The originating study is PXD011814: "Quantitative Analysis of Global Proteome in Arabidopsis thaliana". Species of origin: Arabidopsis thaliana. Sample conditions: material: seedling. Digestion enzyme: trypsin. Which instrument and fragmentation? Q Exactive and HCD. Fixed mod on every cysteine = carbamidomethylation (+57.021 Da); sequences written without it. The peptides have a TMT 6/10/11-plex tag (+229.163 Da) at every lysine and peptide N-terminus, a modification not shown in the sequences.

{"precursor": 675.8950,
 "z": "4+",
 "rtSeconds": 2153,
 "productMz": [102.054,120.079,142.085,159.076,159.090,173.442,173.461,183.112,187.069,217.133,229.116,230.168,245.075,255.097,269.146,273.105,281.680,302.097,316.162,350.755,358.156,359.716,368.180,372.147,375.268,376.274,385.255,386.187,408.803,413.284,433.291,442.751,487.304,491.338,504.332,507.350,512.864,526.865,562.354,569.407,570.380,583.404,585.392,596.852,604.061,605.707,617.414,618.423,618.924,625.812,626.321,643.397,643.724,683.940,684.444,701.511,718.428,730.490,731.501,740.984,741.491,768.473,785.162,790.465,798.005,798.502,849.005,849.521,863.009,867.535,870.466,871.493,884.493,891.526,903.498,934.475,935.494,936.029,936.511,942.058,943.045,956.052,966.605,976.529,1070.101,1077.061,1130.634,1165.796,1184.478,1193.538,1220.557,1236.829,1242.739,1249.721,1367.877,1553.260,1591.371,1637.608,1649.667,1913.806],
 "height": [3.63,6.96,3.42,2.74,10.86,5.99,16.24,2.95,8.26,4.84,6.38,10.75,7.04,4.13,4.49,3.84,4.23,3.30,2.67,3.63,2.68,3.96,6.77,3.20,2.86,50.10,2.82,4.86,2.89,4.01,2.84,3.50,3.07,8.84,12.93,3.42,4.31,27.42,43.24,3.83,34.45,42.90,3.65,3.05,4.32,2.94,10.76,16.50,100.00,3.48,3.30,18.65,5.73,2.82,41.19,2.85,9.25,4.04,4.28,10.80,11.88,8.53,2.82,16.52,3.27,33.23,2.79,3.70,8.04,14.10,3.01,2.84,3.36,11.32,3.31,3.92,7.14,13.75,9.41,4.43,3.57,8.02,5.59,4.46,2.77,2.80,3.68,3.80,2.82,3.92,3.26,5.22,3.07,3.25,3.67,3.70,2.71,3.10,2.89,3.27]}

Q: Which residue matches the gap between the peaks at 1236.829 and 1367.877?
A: The spacing comes out at 131.048. That corresponds to methionine (M), residue mass 131.040.

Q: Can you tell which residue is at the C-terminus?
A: Lysine, i.e. K.

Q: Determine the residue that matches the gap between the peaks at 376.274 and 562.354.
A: A residue mass of 186.079, that of tryptophan (W), matches the observed gap of 186.080.

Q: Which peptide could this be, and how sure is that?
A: IKPLAALAMIDEGELDWK (confidence 99%)

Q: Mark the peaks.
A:
immonium E	102.054
int EG-28	159.076
immonium W	159.090
int EG	187.069
int ID	229.116
tag ion	230.168
int DE	245.075
y2^2	281.680
int DEG	302.097
b2^2	350.755
int IDE	358.156
y1	376.274
b5^2	491.338
b6^2	526.865
y2	562.354
b7^2	583.404
b8^2	618.924
b9^2	684.444
b10^2	740.984
b10^2 isotope	741.491
y4	790.465
b11^2	798.502
b12^2	863.009
b13^2	891.526
b14^2	956.052
y6	976.529
b16^2	1070.101
b7	1165.796
b8	1236.829
b9	1367.877

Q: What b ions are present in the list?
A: b2, b5, b6, b7, b8, b9, b10, b11, b12, b13, b14 and b16.